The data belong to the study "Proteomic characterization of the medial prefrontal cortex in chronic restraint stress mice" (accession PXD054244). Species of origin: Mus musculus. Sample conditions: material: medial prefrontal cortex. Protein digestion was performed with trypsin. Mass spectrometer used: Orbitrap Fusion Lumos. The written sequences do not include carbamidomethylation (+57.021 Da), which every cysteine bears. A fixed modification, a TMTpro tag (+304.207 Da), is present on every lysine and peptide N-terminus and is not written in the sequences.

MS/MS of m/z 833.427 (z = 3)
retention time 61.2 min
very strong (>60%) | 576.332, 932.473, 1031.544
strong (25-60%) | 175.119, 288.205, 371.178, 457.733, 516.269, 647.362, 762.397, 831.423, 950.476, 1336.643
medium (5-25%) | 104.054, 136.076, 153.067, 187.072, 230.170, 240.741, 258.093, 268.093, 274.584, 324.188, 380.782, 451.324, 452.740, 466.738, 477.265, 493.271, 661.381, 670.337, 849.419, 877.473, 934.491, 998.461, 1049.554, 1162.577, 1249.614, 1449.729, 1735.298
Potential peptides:
1. DGVADSTVLSSMPCLLMELR, 0.99
Modified residues: only the fixed ones; Formula: C99[13C]7H181N25[15N]2O35S3; Calculated monoisotopic mass: 2497.2551 Da; Explained intensity: 78%; Organism: Mus musculus; Measured neutral mass: 2497.259 Da; Residues the ladder does not order: D1-G2, C14-L15, L16-E18
Identified fragments: 1031.544 y8 | 576.332 b3 | 932.473 b7-H2O | 762.397 b5 | 647.362 b4 | 950.476 b7 | 831.423 b6-H2O | 371.178 int(PCL) | 175.119 y1 | 288.205 y2 | 516.269 y8^2+ | 1336.643 y11 | 1049.554 b8 | 477.265 b2 | 187.072 int(AD) | 258.093 int(PC) | 1162.577 y9 | 1249.614 y10 | 849.419 b6 | 104.054 Imm-M | 661.381 y5 | 1449.729 y12 | 934.491 y7